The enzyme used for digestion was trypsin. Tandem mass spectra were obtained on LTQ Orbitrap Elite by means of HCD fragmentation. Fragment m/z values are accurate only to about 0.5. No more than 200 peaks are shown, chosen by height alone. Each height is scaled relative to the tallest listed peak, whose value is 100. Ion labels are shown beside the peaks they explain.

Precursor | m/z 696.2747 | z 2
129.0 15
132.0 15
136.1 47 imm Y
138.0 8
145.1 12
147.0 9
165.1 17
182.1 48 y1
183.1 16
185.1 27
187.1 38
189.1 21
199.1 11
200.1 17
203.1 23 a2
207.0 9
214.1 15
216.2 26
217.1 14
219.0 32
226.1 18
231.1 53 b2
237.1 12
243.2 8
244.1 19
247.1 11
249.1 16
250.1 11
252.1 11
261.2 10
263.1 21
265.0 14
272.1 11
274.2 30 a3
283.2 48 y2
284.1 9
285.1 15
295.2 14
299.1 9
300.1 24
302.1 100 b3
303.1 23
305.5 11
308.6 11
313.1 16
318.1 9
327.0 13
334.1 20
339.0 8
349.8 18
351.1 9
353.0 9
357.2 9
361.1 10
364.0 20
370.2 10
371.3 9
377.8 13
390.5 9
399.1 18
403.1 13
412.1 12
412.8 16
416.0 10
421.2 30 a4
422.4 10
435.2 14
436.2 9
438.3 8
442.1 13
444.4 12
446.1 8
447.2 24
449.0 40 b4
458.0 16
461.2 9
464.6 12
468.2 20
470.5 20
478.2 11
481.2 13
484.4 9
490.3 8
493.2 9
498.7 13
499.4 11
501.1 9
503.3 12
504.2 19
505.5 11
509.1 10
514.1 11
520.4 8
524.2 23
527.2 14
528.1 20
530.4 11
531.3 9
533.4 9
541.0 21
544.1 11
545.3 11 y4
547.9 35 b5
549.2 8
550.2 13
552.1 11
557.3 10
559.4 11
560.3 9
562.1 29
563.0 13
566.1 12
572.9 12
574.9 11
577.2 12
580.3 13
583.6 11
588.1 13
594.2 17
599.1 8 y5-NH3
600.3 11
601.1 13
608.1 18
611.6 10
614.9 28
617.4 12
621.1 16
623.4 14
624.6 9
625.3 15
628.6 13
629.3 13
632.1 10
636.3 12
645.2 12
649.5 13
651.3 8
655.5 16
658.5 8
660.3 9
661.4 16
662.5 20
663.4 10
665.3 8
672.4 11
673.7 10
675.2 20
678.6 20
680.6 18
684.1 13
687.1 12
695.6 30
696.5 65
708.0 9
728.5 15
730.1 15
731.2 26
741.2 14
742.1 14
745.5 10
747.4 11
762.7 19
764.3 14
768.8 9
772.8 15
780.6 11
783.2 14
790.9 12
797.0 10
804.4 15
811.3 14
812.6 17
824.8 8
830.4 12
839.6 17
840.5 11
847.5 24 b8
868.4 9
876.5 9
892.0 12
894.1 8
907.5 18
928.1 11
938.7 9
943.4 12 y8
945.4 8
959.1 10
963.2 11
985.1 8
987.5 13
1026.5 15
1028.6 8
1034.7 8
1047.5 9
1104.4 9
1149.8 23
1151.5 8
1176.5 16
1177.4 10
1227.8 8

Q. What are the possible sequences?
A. DDAFVNNAM[+15.9949]DTY [high, 99%]